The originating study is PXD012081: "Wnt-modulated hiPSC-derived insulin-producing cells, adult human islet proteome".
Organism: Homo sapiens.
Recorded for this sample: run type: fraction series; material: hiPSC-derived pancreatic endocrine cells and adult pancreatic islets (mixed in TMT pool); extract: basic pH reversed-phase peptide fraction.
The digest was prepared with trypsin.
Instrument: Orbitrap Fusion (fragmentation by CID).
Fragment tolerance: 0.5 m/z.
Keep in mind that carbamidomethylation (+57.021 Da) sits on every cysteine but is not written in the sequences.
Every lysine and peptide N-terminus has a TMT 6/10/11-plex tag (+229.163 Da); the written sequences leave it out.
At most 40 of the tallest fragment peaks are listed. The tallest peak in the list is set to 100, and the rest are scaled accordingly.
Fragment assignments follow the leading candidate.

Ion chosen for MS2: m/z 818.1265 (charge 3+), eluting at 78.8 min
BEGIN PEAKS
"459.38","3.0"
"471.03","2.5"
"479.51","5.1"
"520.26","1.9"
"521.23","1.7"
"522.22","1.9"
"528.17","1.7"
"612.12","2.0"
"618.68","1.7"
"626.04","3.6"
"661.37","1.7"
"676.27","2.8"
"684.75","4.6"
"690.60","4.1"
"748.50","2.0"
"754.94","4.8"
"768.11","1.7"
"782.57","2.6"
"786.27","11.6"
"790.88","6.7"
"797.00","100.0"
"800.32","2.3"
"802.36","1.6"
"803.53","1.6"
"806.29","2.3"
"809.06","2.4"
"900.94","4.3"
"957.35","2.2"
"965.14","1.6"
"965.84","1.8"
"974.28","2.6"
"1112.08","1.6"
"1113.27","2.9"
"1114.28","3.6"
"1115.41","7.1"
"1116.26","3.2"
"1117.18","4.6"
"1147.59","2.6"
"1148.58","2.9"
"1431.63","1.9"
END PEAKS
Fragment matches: 479.51 [b5 2+]; 626.04 [b8 2+ +PPV]; 690.60 [b9 2+ +E]; 754.94 [b10 2+ +E]; 900.94 [b12 2+ +YE]; 459.38 [a3]
Best match: GTVIKPPVEEYEEM(ox)K
Confidence: 0.90
Mods: oxidation on M14; Elemental formula: C102[13C]12H185N20[15N]3O33S; Error: +1.5 ppm; Share of listed intensity explained: 11%; Cleavages seen: 5 of 14; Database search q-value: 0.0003; Protein match: Ankycorbin (RAI14, Q9P0K7)